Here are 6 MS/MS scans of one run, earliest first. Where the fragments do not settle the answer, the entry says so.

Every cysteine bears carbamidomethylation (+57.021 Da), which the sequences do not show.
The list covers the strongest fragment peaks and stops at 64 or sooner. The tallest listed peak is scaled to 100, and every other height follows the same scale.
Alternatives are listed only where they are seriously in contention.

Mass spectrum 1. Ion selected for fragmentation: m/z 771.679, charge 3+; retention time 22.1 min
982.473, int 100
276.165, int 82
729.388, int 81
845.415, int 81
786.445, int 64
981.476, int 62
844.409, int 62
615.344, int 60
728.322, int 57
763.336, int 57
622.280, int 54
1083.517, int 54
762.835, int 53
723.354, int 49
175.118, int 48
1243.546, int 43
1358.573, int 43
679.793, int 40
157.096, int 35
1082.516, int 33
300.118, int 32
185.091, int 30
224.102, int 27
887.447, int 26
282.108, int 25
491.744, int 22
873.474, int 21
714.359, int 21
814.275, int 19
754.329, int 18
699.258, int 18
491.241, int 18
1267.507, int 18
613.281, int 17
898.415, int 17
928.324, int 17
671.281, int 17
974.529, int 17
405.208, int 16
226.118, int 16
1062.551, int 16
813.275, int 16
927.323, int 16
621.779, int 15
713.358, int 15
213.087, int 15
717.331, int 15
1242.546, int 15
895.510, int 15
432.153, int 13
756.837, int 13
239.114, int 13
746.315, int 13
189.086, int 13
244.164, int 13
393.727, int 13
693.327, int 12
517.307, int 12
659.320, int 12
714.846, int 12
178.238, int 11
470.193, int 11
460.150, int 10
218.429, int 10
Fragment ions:
175.118: y1
393.727: y7²⁺
517.307: y4
671.281: b16-H3PO4²⁺
763.336: b18-H3PO4²⁺
786.445: y7
873.474: y8
974.529: y9
Candidates, best first:
#1 SSS[+79.9663]PGAGGGHSTSTSTSPATTLQR at M+1, 0.20
#2 SSSPGAGGGHSTSTS[+79.9663]TSPATTLQR at M+1, 0.15
#3 SSSPGAGGGHSTS[+79.9663]TSTSPATTLQR at M+1, 0.15
#4 S[+79.9663]SSPGAGGGHSTSTSTSPATTLQR at M+1, 0.10
Localization is not certain.

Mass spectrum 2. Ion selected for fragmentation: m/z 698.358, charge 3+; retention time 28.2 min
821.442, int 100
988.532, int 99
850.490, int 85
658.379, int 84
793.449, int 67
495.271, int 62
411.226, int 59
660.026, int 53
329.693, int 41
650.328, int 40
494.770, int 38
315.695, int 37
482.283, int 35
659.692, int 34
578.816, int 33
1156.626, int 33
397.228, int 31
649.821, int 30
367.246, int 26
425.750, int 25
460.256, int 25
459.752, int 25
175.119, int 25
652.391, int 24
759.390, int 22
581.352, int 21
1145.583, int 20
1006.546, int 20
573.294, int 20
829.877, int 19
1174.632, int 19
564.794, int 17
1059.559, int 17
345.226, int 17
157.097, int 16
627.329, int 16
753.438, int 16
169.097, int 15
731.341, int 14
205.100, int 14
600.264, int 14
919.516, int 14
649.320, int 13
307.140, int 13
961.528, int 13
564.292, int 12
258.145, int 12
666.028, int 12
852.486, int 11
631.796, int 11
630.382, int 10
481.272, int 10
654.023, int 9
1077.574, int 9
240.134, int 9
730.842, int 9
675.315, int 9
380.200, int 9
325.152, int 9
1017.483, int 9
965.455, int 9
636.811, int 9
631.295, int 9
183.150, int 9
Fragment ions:
169.097: int(PA)
175.119: y1
183.150: a2
329.693: b6²⁺
345.226: y3
367.246: b3
411.226: b7²⁺
425.750: y8²⁺
459.752: b8²⁺
460.256: y9-H3PO4²⁺
482.283: y4
495.271: b9²⁺
573.294: b11-H3PO4²⁺
581.352: y5
630.382: a6
636.811: y12²⁺
652.391: y6
658.379: b6
753.438: y7
793.449: a7
821.442: b7
850.490: y8
919.516: y9-H3PO4
1006.546: y10-H3PO4
1017.483: y9
1077.574: y11-H3PO4
1145.583: b11-H3PO4
1174.632: y12-H3PO4
Candidates, best first:
#1 PIRPGHYPASS[+79.9663]PTAVHAVR, 0.99
Mods: phosphorylation on S11
Formula: C90H142N29O27P
Intensity explained: 54%
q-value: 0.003

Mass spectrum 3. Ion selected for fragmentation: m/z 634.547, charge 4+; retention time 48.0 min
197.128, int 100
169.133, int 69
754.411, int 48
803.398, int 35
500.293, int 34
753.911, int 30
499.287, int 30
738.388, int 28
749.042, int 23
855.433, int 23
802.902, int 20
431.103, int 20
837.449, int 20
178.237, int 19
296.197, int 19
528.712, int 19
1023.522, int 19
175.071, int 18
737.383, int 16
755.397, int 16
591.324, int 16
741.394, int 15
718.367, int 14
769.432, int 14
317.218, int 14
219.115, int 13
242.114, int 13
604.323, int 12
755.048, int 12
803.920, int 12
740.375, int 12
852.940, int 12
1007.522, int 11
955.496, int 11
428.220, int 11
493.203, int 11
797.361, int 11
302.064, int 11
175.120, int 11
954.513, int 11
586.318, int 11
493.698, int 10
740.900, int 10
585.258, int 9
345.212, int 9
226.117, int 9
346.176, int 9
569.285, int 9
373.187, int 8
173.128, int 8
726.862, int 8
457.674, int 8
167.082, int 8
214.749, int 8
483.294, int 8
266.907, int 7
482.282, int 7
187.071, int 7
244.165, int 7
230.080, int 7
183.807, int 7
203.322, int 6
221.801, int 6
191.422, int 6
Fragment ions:
175.071: b2
317.218: y3
428.220: y8²⁺
585.258: b6
586.318: y6-H2O
604.323: y6
718.367: y7
855.433: y8
954.513: y9
Candidates, best first:
#1 SSSSVHLM[+15.9949]EPQT[+79.9663]TVVHNATDGIK at M+1, 0.25
#2 SSSS[+79.9663]VHLM[+15.9949]EPQTTVVHNATDGIK at M+1, 0.20
#3 SSSSVHLM[+15.9949]EPQTT[+79.9663]VVHNATDGIK at M+1, 0.20
#4 SSS[+79.9663]SVHLM[+15.9949]EPQTTVVHNATDGIK at M+1, 0.15
Localization is not certain.

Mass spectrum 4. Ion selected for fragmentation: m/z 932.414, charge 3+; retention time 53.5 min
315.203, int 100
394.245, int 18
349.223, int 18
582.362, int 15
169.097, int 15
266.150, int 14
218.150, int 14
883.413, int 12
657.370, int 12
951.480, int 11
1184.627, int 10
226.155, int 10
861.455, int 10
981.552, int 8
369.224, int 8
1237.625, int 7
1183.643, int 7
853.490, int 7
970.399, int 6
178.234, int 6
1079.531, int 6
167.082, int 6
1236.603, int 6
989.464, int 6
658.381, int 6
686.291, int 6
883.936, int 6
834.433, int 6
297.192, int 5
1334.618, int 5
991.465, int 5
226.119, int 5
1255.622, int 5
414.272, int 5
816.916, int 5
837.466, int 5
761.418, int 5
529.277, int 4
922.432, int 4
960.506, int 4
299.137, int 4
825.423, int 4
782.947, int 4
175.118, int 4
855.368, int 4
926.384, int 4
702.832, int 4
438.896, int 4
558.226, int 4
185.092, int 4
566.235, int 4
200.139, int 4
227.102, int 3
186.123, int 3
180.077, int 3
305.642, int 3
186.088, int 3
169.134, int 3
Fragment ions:
167.082: int(PS-H2O)
169.097: int(PA)
185.092: int(PS)
200.139: y2-H2O
218.150: y2
226.155: b2
266.150: int(PPA)
297.192: y3-H2O
315.203: y3
394.245: b4
414.272: y4
582.362: y6
657.370: b7-H3PO4
686.291: int(PPS[+79.9663]PVQ)
837.466: y8-H3PO4
853.490: b9-H3PO4
951.480: b9
981.552: b10-H3PO4
1079.531: b10
1334.618: y12
Candidates, best first:
#1 KPPAPPS[+79.9663]PVQSQS[+79.9663]PSTNWS[+79.9663]PAVPAK, 0.75
#2 KPPAPPS[+79.9663]PVQS[+79.9663]QSPSTNWS[+79.9663]PAVPAK, 0.10
Localization is not certain.

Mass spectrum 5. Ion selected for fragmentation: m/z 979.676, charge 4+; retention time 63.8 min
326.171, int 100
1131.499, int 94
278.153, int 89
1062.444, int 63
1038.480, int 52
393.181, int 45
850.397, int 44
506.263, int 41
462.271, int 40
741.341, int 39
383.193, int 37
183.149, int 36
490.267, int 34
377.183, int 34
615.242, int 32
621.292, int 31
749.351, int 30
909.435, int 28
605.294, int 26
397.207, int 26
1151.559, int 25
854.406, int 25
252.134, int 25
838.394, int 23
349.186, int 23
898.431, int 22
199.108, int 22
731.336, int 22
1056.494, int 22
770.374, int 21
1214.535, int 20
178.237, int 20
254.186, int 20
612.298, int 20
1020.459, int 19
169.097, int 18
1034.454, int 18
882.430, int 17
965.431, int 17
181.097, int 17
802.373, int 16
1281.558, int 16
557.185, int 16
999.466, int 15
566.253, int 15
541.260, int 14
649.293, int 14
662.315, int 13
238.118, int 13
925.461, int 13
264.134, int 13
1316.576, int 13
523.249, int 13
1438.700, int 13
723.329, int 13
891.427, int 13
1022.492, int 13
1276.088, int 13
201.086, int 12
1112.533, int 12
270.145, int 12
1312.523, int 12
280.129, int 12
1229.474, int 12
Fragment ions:
169.097: int(PA)
199.108: a2
201.086: int(AE)
270.145: a3
278.153: y2
280.129: b3-H2O
377.183: b4-H2O
393.181: y3
490.267: b5-H2O
506.263: y4
566.253: y10-H3PO4²⁺
605.294: b6-NH3
615.242: y10²⁺
621.292: y5
662.315: b7-NH3
731.336: y6-H2O
749.351: y6
850.397: y7
891.427: b10-NH3
965.431: y8
1020.459: b11-NH3
1034.454: y9-H3PO4
1131.499: y10-H3PO4
1229.474: y10
1312.523: y11-H3PO4
Candidates, best first:
#1 EPAPLNGSAAELPATKEENQTGPTTT[+79.9663]PS[+79.9663]DTQDLDMK at M+1, 0.50
#2 EPAPLNGS[+79.9663]AAELPATKEENQTGPTTTPS[+79.9663]DTQDLDMK at M+1, 0.10
#3 EPAPLNGSAAELPATKEENQTGPT[+79.9663]TTPS[+79.9663]DTQDLDMK at M+1, 0.10
#4 EPAPLNGSAAELPATKEENQT[+79.9663]GPTTTPS[+79.9663]DTQDLDMK at M+1, 0.10
Localization is not certain.

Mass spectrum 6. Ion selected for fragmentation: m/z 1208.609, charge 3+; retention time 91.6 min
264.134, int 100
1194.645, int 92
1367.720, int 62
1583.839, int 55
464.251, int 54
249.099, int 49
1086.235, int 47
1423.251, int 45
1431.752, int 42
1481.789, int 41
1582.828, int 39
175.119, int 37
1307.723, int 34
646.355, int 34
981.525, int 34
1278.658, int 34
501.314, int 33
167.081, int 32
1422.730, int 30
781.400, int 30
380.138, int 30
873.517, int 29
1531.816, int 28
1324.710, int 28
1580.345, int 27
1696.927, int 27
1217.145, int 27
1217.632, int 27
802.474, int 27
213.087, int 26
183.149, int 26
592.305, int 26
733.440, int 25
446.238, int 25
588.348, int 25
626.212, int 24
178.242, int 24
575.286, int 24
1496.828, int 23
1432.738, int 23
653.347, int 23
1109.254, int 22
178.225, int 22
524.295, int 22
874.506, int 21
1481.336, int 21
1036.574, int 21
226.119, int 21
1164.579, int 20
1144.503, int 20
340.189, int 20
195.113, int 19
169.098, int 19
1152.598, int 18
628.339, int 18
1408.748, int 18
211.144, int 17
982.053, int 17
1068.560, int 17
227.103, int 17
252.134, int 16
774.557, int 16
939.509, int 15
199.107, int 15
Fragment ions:
175.119: y1
464.251: b5-H2O
501.314: y4
588.348: y5
802.474: y7
873.517: y8
1036.574: y9
1194.645: y11
1307.723: y12
1582.828: y15
1583.839: y15+i
Candidates, best first:
#1 VTSPPTVQSTISSS[+79.9663]PIHQLSSTIGTYATLSPTKR at M+1, 0.20
#2 VTS[+79.9663]PPTVQSTISSSPIHQLSSTIGTYATLSPTKR at M+1, 0.20
#3 VTSPPTVQSTIS[+79.9663]SSPIHQLSSTIGTYATLSPTKR at M+1, 0.10
#4 VTSPPTVQSTISS[+79.9663]SPIHQLSSTIGTYATLSPTKR at M+1, 0.10
Localization is not certain.

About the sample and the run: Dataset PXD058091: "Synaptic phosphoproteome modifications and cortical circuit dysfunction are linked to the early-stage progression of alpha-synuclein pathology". Source organism: Mus musculus. The sample: strain: C57; material: sensorimotor cortex homogenate; treatment: alpha-synuclein preformed fibrils; time: 3 months post-injection; extract: phosphopeptide enrichment (PolyMAC). Proteolysis: trypsin. Setup: Orbitrap Fusion Lumos, HCD.